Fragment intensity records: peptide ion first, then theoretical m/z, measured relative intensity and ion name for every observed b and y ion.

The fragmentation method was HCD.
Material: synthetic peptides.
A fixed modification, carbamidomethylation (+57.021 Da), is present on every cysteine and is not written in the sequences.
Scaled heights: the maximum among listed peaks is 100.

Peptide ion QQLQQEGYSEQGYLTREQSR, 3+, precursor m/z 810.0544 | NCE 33
175.119 10.5 [y1]
257.124 30.7 [b2]
262.151 4.3 [y2]
370.208 19.1 [b3]
390.210 9.0 [y3]
498.267 3.2 [b4]
519.252 5.3 [y4]
555.289 11.1 [y9++]
619.318 19.1 [y10++]
683.839 11.5 [y11++]
727.355 32.4 [y12++]
808.887 13.2 [y13++]
837.398 100.0 [y14++]
901.919 59.0 [y15++]
965.948 70.7 [y16++]
1029.977 36.9 [y17++]
1086.519 51.2 [y18++]

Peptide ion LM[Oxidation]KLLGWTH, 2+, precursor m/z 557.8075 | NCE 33
156.077 100.0 [y1]
257.124 14.8 [y2]
261.127 12.8 [b2]
500.225 9.1 [y4]
501.266 7.5 [y8++]
613.309 15.3 [y5]
726.393 14.9 [y6]
854.488 20.0 [y7]

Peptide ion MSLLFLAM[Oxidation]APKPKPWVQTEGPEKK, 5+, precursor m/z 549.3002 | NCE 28
138.108 1.5 [y2++]
147.113 5.8 [y1]
219.080 30.4 [b2]
251.155 3.2 [y4++]
275.208 6.8 [y2]
279.666 8.9 [y5++]
332.164 19.2 [b3]
394.711 1.0 [y7++]
433.563 2.3 [y11+++]
445.248 7.2 [b4]
458.740 1.6 [y8++]
501.303 3.2 [y4]
508.275 1.2 [y9++]
558.325 13.5 [y5]
583.661 3.4 [y15+++]
592.316 2.3 [b5]
607.340 5.3 [y16+++]
649.841 6.4 [y11++]
656.352 11.3 [y17+++]
680.031 68.8 [y18+++]
687.367 3.5 [y6]
717.726 78.7 [y19+++]
762.414 6.1 [y13++]
766.749 100.0 [y20+++]
788.415 5.0 [y7]
804.443 46.3 [y21+++]
874.988 4.5 [y15++]
910.507 3.1 [y16++]
916.473 2.6 [y8]
1019.543 2.6 [y18++]

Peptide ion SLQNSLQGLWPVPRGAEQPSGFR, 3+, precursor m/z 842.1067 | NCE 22
175.119 1.7 [y1]
201.123 13.5 [b2]
329.182 13.4 [b3]
443.225 9.2 [b4]
530.257 10.0 [b5]
563.294 2.6 [y5]
601.307 49.5 [y11++]
643.341 13.0 [b6]
650.841 4.6 [y12++]
691.352 2.2 [y6]
699.368 94.2 [y13++]
771.400 13.6 [b7]
792.408 100.0 [y14++]
820.395 4.6 [y7]
828.421 6.5 [b8]
848.950 12.6 [y15++]
877.460 76.4 [y16++]
941.490 85.2 [y17++]
941.505 85.2 [b9]
981.513 5.5 [b18++]
998.032 29.5 [y18++]
1041.548 25.1 [y19++]
1098.569 49.7 [y20++]
1127.584 16.5 [b10]
1162.598 12.8 [y21++]
1323.706 7.1 [b12]

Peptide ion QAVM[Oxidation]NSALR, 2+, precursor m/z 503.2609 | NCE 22
175.119 32.6 [y1]
200.103 31.5 [b2]
288.203 23.1 [y2]
299.171 20.0 [b3]
354.179 69.4 [y6++]
359.240 29.1 [y3]
403.713 82.5 [y7++]
439.232 10.1 [y8++]
446.207 4.4 [b4]
446.272 40.6 [y4]
560.315 100.0 [y5]
647.282 0.7 [b6]
707.350 76.9 [y6]
718.319 2.1 [b7]
806.419 49.8 [y7]
831.403 2.3 [b8]
877.456 10.6 [y8]

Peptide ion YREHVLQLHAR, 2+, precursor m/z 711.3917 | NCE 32
175.119 100.0 [y1]
320.172 37.5 [b2]
383.215 26.7 [y3]
449.214 17.5 [b3]
463.746 24.4 [b7++]
496.299 17.3 [y4]
520.288 19.2 [b8++]
588.817 38.3 [b9++]
624.336 47.5 [b10++]
685.342 33.5 [b5]
737.442 68.4 [y6]
836.510 22.2 [y7]
973.569 52.1 [y8]
1039.568 31.7 [b8]
1102.612 65.9 [y9]
1247.664 46.7 [b10]

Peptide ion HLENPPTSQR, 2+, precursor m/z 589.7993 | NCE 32
175.119 5.4 [y1]
251.150 82.9 [b2]
303.178 1.3 [y2]
343.185 5.6 [y6++]
380.193 10.6 [b3]
390.210 1.7 [y3]
400.206 1.5 [y7++]
491.257 0.7 [y4]
494.236 20.2 [b4]
588.310 13.2 [y5]
591.289 2.7 [b5]
685.363 66.1 [y6]
789.389 0.7 [b7]
799.406 39.5 [y7]
928.448 100.0 [y8]
1041.532 32.3 [y9]

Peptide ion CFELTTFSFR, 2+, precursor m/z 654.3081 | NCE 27
175.119 4.3 [y1]
308.106 52.4 [b2]
322.187 3.8 [y2]
409.219 14.6 [y3]
437.149 73.1 [b3]
550.233 12.1 [b4]
556.288 19.9 [y4]
574.293 1.2 [y9++]
651.281 3.4 [b5]
657.336 40.3 [y5]
752.328 1.1 [b6]
758.383 92.9 [y6]
871.467 70.1 [y7]
899.397 0.4 [b7]
1000.510 100.0 [y8]
1147.578 8.6 [y9]

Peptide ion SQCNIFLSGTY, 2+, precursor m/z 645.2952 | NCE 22
182.081 60.2 [y1]
216.098 24.6 [b2]
283.129 29.1 [y2]
427.182 33.9 [y4]
490.171 21.3 [b4]
540.266 80.5 [y5]
603.255 100.0 [b5]
687.335 82.6 [y6]
750.324 36.2 [b6]
863.408 50.7 [b7]
950.440 24.0 [b8]
1108.509 22.9 [b10]

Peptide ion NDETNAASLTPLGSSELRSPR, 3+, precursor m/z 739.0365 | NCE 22
230.077 31.2 [b2]
359.120 25.1 [b3]
460.167 16.7 [b4]
494.762 1.4 [y9++]
574.210 4.0 [b5]
599.831 17.8 [y11++]
645.247 17.8 [b6]
650.354 26.0 [y12++]
706.896 23.1 [y13++]
716.285 7.1 [b7]
750.412 70.2 [y14++]
785.931 100.0 [y15++]
803.317 1.6 [b8]
821.450 40.9 [y16++]
878.471 52.3 [y17++]
916.401 1.8 [b9]
928.995 54.5 [y18++]
993.516 23.7 [y19++]
1017.448 1.9 [b10]
1051.030 1.8 [y20++]